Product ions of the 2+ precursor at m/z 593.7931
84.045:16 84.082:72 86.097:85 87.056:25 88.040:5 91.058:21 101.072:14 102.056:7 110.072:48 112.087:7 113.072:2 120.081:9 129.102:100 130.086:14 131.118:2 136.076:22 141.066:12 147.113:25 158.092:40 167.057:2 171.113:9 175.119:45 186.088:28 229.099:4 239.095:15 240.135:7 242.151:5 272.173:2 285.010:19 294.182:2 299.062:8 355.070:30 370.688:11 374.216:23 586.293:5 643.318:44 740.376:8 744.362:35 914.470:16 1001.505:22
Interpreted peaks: 86.10: imm(L/I) | 175.12: y1 | 643.32: y6 | 158.09: a2 | 744.36: y7 | 186.09: b2 | 87.06: a1 | 374.22: y3 | 1001.51: y10 | 914.47: y9 | 84.05: imm(Q-NH3) | 101.07: imm(Q) | 171.11: int GL | 112.09: imm(R-NH3) | 586.29: y5 | 88.04: imm(D)
Suggested sequence: NASGLTGPDAQR
Reliability: 0.99
Molecular formula: C47H79N17O19
Error: -1.8 ppm
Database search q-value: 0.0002
Residues whose order the peaks leave open: N1-A2, G4-L5, P8-D9, A10-Q11

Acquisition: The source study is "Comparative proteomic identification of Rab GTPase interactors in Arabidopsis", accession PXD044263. Origin (species): Arabidopsis thaliana. Sample conditions: strain: Col-0; material: roots; treatment: naphthyl acetic acid; dose: 5 µM; time: 3 days after treatment (17 days growth); medium: 0.3x Murashige and Skoog, 1% sucrose, liquid; extract: anti-GFP co-immunoprecipitation of crosslinked microsomes. The sample was digested using trypsin. MS/MS acquired on Q Exactive.